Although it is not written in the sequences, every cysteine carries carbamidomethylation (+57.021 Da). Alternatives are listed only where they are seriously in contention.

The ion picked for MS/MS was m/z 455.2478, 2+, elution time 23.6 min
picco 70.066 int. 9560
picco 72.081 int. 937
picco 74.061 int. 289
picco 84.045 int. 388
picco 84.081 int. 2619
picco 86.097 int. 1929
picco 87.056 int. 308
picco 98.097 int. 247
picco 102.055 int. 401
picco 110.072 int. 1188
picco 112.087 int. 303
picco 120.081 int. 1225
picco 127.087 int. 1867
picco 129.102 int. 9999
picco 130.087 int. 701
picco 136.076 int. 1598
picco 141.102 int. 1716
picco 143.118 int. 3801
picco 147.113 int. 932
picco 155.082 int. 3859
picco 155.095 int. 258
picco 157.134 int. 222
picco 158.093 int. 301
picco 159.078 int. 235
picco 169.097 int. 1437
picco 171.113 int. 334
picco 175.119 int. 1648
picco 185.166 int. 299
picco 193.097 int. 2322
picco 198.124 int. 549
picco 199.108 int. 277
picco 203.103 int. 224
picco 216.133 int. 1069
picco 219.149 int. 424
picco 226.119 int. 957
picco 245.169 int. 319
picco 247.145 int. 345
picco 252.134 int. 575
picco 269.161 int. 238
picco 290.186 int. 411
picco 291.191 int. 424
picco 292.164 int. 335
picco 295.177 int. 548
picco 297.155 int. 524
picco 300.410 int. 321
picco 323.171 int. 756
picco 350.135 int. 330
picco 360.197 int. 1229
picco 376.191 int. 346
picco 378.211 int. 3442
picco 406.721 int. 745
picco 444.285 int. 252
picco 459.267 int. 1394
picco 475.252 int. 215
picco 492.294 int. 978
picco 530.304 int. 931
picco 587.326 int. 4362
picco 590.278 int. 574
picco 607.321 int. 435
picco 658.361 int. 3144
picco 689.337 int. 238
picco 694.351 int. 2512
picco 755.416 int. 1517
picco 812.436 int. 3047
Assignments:
70.066,Imm-P
72.081,Imm-V
84.045,Imm-Q-NH3
112.087,Imm-R-NH3
127.087,a(2)
141.102,int PA-CO
143.118,int AV-CO
155.082,b(2)
158.093,y(1)-NH3
169.097,int PA
171.113,int AV
175.119,y(1)
226.119,int GPA
252.134,b(3)
295.177,a(4)
297.155,int PAGA
323.171,b(4)
360.197,y(3)
378.211,y(8)²⁺
406.721,y(9)²⁺
459.267,y(4)
530.304,y(5)
587.326,y(6)
607.321,b(8)
658.361,y(7)
755.416,y(8)
812.436,y(9)
Possible identities: {"PGPAGAVGQR": "near certain, 99%"}
Mods: none | Formula: C38H64N14O12 | Theoretical neutral mass: 908.4828 Da | Explained intensity: 59% | Backbone bonds with an ion: 9 of 9 | Order not fixed by the main ion series: none

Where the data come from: The study evaluates automated de novo peptide sequencing as a way to judge whether tandem mass spectra contain peptide spectra and whether a protein sequence database suits a sample from unsequenced species or mixed communities. Various samples were analysed, including human cells, nematodes, insects, cave bear bone, fish hydrogel and glacial silt; this run is the ampullae of Lorenzini hydrogel from a little skate. Hydrogel squeezed from ampullae of Lorenzini, diluted in PPS surfactant/Tris, reduced (TCEP), alkylated (iodoacetamide), trypsin digested overnight, acidified, MCX solid phase extraction; label-free data-dependent LC-MS/MS on Orbitrap. Experimental condition: organism: Leucoraja erinacea (little skate); material: ampullae of Lorenzini hydrogel; extract: tryptic digest, MCX solid phase extraction. Protease for the digest: trypsin. Fragmentation used: HCD.